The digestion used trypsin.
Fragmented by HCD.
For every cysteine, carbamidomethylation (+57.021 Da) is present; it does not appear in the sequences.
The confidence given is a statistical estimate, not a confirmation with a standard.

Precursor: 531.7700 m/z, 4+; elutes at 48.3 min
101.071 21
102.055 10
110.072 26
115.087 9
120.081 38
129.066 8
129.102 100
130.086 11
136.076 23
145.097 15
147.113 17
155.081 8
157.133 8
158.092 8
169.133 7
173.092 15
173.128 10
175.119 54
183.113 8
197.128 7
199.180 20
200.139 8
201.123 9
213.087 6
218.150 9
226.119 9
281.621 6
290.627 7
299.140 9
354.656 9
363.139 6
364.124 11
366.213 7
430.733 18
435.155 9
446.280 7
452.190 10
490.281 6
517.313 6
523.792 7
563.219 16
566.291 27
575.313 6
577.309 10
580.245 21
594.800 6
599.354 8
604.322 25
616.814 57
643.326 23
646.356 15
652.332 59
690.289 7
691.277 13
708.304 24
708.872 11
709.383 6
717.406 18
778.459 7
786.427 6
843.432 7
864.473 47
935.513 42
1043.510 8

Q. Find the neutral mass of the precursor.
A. With 1.00728 as the proton mass, (m/z − 1.00728) × 4 = 2123.051 Da.

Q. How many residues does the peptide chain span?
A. Residues: 19.

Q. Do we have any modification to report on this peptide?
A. No reportable modification.

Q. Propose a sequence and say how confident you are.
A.
- QDHAQQLATAAEEREASLR (confidence 0.90)

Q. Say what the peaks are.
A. 652.332 = y12²⁺, 616.814 = y11²⁺, 175.119 = y1, 566.291 = y10²⁺, 110.072 = imm(H), 708.304 = b6, 643.326 = y12-H2O²⁺, 580.245 = b5, 101.071 = a1, 430.733 = y7²⁺, 563.219 = b5-NH3, 145.097 = internal AT-CO, 173.092 = internal AT, 691.277 = b6-NH3, 364.124 = b3-NH3, 708.872 = y13²⁺, 452.190 = b4, 102.055 = imm(E), 173.128 = internal SL-CO, 201.123 = internal SL, 354.656 = b6²⁺, 158.092 = y1-NH3, 183.113 = internal SL-H2O, 155.081 = internal AT-H2O, 1043.510 = y9-NH3, 366.213 = y6²⁺, 290.627 = b5²⁺, 843.432 = y7-NH3, 690.289 = b6-H2O, 575.313 = y5, 363.139 = b3-H2O, 281.621 = b5-H2O²⁺

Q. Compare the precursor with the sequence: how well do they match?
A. The error is +7.2 ppm relative to the theoretical m/z of 531.7662.